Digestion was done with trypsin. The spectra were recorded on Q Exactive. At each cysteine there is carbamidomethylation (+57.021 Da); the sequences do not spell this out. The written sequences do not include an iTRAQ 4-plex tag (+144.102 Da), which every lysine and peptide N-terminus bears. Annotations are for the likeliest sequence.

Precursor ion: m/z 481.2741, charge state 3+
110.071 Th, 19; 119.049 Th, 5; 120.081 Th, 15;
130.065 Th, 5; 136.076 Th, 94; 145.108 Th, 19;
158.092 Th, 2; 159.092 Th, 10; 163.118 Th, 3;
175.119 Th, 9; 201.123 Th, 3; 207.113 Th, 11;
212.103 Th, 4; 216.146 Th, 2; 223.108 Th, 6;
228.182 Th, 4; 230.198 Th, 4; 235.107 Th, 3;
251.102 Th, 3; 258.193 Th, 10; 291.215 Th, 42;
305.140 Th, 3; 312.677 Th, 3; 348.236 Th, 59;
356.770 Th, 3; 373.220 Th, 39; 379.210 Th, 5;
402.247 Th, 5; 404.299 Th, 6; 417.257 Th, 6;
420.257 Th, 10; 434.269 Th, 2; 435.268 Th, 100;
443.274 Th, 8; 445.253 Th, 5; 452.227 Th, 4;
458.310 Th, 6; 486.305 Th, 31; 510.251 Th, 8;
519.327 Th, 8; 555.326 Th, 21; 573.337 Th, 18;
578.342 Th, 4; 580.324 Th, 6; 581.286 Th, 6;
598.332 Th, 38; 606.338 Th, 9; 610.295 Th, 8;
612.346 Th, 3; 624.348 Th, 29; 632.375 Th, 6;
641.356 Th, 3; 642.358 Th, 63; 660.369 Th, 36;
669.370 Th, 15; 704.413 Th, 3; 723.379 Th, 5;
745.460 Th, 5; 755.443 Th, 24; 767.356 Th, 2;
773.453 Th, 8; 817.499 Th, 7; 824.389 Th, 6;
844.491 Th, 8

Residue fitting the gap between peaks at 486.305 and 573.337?
The interval measures 87.032 and matches serine (S), residue mass 87.032.

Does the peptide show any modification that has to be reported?
The answer is no.

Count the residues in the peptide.
Residue count: 11.

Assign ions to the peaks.
291.215 y1 +K, 348.236 y2 +G, 435.268 y3 +S, 598.332 y4 +Y, 669.370 y5 +A, 258.193 b1 +L, 373.220 b2 +D, 486.305 b3 +L, 573.337 b4 +S, 660.369 b5 +S, 773.453 b6 +L, 844.491 b7 +A, 417.257 y3-H2O, 580.324 y4-H2O, 555.326 b4-H2O, 642.358 b5-H2O, 755.443 b6-H2O, 230.198 a1, 458.310 a3, 632.375 a5, 745.460 a6, 201.123 internal LS, 207.113 internal AY-CO, 223.108 internal YS-CO, 235.107 internal AY, 251.102 internal YS, 136.076 imm(Y), 145.108 tag ion

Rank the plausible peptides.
{"LDLSSLAYSGK": "almost certain"}